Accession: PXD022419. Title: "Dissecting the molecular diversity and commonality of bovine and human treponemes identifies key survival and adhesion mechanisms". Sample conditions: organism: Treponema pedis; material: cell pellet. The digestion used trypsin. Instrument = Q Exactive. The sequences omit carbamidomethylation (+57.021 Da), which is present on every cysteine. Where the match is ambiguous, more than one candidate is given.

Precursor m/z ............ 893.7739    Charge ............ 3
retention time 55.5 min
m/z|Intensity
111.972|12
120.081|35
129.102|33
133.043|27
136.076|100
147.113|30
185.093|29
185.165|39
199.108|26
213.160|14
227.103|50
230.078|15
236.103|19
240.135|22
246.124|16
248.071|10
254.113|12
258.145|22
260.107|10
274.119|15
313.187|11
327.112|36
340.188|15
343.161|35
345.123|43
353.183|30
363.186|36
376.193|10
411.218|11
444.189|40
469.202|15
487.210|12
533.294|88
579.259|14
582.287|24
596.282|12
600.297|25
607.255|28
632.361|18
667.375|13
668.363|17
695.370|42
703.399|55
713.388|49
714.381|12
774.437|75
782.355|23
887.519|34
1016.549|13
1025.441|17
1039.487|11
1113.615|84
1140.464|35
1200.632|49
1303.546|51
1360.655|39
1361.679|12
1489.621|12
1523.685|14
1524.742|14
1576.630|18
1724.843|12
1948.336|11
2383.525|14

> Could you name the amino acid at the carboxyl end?
K (lysine).

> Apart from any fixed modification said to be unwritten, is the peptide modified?
Nope.

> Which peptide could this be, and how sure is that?
1. EKNDIIPSCVYCSPEIAAVGLSEK (0.99)

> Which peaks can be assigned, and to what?
| m/z | ion |
|---|---|
| 147.113 | y1 +K |
| 363.186 | y3 +SE |
| 533.294 | y5 +GL |
| 632.361 | y6 +V |
| 703.399 | y7 +A |
| 774.437 | y8 +A |
| 887.519 | y9 +I |
| 1016.549 | y10 +E |
| 1113.615 | y11 +P |
| 1200.632 | y12 +S |
| 258.145 | b2 +EK |
| 487.210 | b4 +ND |
| 600.297 | b5 +I |
| 713.388 | b6 +I |
| 129.102 | y1-H2O |
| 240.135 | b2-H2O |
| 469.202 | b4-H2O |
| 582.287 | b5-H2O |
| 695.370 | b6-H2O |
| 1039.487 | b9-H2O |
| 185.093 | internal PS |
| 199.108 | internal PE-CO |
| 227.103 | internal PE |
| 230.078 | internal ND |
| 248.071 | internal SC |
| 260.107 | internal CV |
| 327.112 | internal PSC-H2O |
| 340.188 | internal PEI |
| 343.161 | internal NDI |
| 345.123 | internal PSC |
| 444.189 | internal PSCV |
| 607.255 | internal PSCVY |
| 133.043 | Imm-C(cam) |
| 136.076 | Imm-Y |

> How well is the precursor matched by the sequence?
Calc. m/z 893.7717, error +2.5 ppm.

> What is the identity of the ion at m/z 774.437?
The peak at m/z 774.437 is assigned to y8, which represents the last 8 residues (AAVGLSEK), charge 1+.

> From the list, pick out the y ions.
y1, y3, y5, y6, y7, y8, y9, y10, y11 and y12.

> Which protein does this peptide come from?
Dihydrolipoyl dehydrogenase (lpdA, S5ZZX2, Treponema pedis), residues 326 to 349.